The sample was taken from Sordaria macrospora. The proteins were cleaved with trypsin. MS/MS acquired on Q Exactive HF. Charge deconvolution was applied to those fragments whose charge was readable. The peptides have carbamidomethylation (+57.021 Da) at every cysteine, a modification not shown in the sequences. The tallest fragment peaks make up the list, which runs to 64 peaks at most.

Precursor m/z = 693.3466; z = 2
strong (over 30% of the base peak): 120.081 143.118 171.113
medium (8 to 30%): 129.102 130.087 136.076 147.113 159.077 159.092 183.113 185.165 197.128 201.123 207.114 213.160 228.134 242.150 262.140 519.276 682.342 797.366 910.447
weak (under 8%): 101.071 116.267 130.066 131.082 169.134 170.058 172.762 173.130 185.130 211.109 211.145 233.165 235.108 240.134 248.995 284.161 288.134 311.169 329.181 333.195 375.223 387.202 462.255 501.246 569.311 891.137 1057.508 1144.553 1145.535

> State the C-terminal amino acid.
It is lysine (K).

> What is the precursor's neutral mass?
1384.679 Da. Working: subtract the proton mass 1.00728 from the m/z, then multiply by 2.

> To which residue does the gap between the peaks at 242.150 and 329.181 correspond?
Taking the difference yields 87.031, in agreement with serine (S), residue mass 87.032.

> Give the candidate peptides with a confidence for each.
GLASFLDYGSIDK, probability 90%

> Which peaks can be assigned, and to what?
ion	m/z
imm F	120.081
y1-H2O	129.102
y1-NH3	130.087
int(AS-CO)	131.082
imm Y	136.076
a2	143.118
y1	147.113
int(AS)	159.077
b2	171.113
int(SI-CO)	173.130
int(SI-H2O)	183.113
int(LA)	185.130
int(SI)	201.123
int(SF-CO)	207.114
int(SF)	235.108
b3	242.150
y2	262.140
b4-H2O	311.169
b4	329.181
y3	375.223
y4	462.255
y5	519.276
y6	682.342
y7	797.366
y8	910.447
y9	1057.508
y10	1144.553

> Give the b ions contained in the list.
b2, b3 and b4.